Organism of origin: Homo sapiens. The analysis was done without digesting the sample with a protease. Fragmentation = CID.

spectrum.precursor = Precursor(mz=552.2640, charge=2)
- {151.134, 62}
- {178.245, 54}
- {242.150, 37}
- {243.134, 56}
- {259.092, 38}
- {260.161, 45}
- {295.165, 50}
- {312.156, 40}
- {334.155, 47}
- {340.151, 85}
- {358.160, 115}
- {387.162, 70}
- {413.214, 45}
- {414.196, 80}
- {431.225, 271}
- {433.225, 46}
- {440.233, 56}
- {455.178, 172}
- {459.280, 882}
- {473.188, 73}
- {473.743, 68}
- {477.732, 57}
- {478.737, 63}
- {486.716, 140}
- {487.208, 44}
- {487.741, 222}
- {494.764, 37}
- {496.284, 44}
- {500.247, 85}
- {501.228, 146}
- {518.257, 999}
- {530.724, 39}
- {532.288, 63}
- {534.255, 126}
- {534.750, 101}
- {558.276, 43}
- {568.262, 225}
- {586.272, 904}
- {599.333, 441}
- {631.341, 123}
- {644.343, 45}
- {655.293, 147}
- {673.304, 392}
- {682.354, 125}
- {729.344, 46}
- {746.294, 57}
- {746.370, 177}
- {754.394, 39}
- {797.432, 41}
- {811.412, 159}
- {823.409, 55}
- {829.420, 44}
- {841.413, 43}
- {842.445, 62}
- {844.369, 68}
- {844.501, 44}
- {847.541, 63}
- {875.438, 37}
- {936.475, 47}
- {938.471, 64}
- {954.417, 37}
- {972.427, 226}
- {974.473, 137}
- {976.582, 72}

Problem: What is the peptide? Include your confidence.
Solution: {"EEVDLSGNQL": 0.99}

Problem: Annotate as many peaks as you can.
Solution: {"242.150": "y2-H2O", "243.134": "y2-NH3", "259.092": "b2", "260.161": "y2", "340.151": "b3-H2O", "358.160": "b3", "387.162": "internal-SGNQ", "413.214": "y4-H2O", "414.196": "y4-NH3", "431.225": "y4", "455.178": "b4-H2O", "473.188": "b4", "500.247": "y5-H2O", "501.228": "y5-NH3", "518.257": "y5", "558.276": "a5", "568.262": "b5-H2O", "586.272": "b5", "631.341": "y6", "655.293": "b6-H2O", "673.304": "b6", "729.344": "y7-NH3", "746.370": "y7", "844.369": "b8", "954.417": "b9-H2O", "972.427": "b9", "974.473": "y9"}

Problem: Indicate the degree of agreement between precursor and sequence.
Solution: The theoretical m/z is 552.2644, which gives an error of -0.7 ppm.